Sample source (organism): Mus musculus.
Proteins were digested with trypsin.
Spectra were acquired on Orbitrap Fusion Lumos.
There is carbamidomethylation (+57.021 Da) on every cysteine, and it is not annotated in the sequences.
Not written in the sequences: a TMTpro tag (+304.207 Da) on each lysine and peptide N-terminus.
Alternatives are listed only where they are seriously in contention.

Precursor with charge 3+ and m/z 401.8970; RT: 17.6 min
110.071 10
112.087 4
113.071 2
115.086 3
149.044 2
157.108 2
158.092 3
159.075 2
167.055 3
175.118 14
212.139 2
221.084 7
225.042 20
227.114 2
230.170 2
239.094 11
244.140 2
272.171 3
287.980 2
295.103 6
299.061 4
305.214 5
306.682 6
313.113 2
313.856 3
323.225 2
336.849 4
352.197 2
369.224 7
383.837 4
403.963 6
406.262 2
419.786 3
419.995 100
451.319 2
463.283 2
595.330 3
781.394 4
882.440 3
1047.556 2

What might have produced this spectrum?
TGESRPPR
ID confidence: 99%
Could also be: -

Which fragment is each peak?
y1	175.12
y3	369.22
y5++	306.68
cleaved tag	305.21
imm R-NH3	112.09
y7-NH3	781.39
y2	272.17
y1-NH3	158.09
y5-NH3	595.33
y3-NH3	352.20
b2	463.28
b1	406.26
y1-H2O	157.11

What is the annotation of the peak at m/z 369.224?
The ion y3 accounts for m/z 369.224: the last 3 residues (PPR), charge 1+.

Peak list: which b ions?
b1 and b2.

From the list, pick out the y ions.
y1, y2, y3 and y5.

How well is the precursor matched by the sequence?
Calculated m/z 401.8970 implies an error of 0.0 ppm.